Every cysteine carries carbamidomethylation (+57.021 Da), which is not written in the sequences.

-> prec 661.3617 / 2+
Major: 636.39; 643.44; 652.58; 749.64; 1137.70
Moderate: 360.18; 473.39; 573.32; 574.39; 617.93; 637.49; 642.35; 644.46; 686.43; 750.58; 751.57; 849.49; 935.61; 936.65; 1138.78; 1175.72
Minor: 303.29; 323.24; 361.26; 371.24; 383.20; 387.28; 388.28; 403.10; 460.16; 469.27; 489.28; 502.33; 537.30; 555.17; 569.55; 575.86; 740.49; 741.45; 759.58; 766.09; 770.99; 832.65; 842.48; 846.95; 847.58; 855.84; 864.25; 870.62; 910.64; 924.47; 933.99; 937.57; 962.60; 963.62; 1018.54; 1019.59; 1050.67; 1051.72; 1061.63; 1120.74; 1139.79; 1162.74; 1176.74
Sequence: ALSDWIYLGGVK
Estimated probability: 99%
Modifications: none
Chemical formula: C63H96N14O17
Precursor mass error: +0.8 ppm
Share of listed intensity explained: 64%
Backbone bonds with an ion: 9 of 11
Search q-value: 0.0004
Interpreted peaks: 303.29 (y(3)) | 360.18 (y(4)) | 361.26 (y(4) isotope) | 387.28 (b(4)) | 473.39 (y(5)) | 569.55 (y(10)++) | 573.32 (b(5)) | 574.39 (b(5) isotope) | 636.39 (y(6)) | 637.49 (y(6) isotope) | 652.58 (parent-H2O++) | 686.43 (b(6)) | 749.64 (y(7)) | 750.58 (y(7) isotope) | 849.49 (b(7)) | 935.61 (y(8)) | 936.65 (y(8) isotope) | 962.60 (b(8)) | 1019.59 (b(9)) | 1050.67 (y(9)) | 1051.72 (y(9) isotope) | 1120.74 (y(10)-NH3) | 1137.70 (y(10)) | 1138.78 (y(10) isotope) | 1175.72 (b(11)) | 1176.74 (b(11) isotope)

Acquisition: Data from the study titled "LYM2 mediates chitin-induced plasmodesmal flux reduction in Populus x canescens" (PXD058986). Organism of origin: Populus tremula x Populus alba. The study asks whether poplar LYM2 paralogs and PcLYM2-2 splice variants are made as proteins and bind chitin. Leaf protein extracts of soil-grown grey poplar were enriched on chitin magnetic beads, and the pull-downs were separated by SDS-PAGE, digested in-gel and analysed by LC-MS/MS; there is no control group. Conditions of this sample: strain: INRA 717-1B4; material: leaf; extract: chitin bead affinity pull-down, SDS-PAGE gel slice in-gel tryptic digest. The peptides result from digestion with trypsin. Source instrument: LTQ Orbitrap Velos. Fragment masses are of low resolution, good to about 0.5 m/z.